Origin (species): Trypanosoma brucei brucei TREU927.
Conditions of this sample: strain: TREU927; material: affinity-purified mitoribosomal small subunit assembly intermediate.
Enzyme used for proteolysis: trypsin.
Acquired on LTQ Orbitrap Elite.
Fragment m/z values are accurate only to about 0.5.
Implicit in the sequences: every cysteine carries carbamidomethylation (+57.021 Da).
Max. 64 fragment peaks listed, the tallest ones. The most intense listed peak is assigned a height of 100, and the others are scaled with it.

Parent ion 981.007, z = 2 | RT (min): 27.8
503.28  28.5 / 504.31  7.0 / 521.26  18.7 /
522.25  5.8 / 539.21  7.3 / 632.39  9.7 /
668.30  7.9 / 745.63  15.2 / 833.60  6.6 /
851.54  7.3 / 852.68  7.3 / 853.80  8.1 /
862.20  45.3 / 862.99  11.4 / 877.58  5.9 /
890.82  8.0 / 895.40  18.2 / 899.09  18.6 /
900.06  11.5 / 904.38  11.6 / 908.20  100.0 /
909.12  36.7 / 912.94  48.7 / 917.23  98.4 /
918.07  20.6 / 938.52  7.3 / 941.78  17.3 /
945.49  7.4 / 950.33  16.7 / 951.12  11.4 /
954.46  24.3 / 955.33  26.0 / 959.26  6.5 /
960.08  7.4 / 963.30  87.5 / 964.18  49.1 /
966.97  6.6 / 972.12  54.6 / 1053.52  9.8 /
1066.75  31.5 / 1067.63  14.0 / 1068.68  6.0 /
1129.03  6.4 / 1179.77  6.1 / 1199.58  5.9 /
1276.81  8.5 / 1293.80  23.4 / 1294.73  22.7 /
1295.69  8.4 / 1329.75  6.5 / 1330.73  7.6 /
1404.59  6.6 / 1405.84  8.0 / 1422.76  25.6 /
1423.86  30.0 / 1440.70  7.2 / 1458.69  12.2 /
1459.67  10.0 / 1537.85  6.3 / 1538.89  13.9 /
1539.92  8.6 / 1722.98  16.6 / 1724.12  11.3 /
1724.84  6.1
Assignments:
  503.28 y4
  632.39 y5
  745.63 y6
  1066.75 y9
  1179.77 y10
  1293.80 y11
  1422.76 y12
  1537.85 y13
  833.60 y14^2
  1722.98 y15
  862.20 y15^2
  912.94 y16^2
  539.21 b5
  668.30 b6
  895.40 b8
  1053.52 b10
  1329.75 b12
  1458.69 b13
  908.20 b16^2
  1276.81 y11-NH3
  1404.59 y12-H2O
  1405.84 y12-NH3
  521.26 b5-H2O
  877.58 b8-H2O
  1199.58 b11-NH3
  1440.70 b13-H2O
  954.46 a9
  972.12 parent-H2O^2
  504.31 y4 M+1
  1067.63 y9 M+1
  1294.73 y11 M+1
  1459.67 b13 M+1
  1724.12 y15 M+1
First choice: HTGKDENLSAYIESLRK
Certainty: secure, 99%
PTMs: none
Chemical formula: C84H137N25O29
Calculated mass: 1960.0014 Da
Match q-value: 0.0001
Source protein: Kinteoplast poly(A) polymerase complex 1 subunit (Tb11.01.7510, Q381K1)
Location: 336-352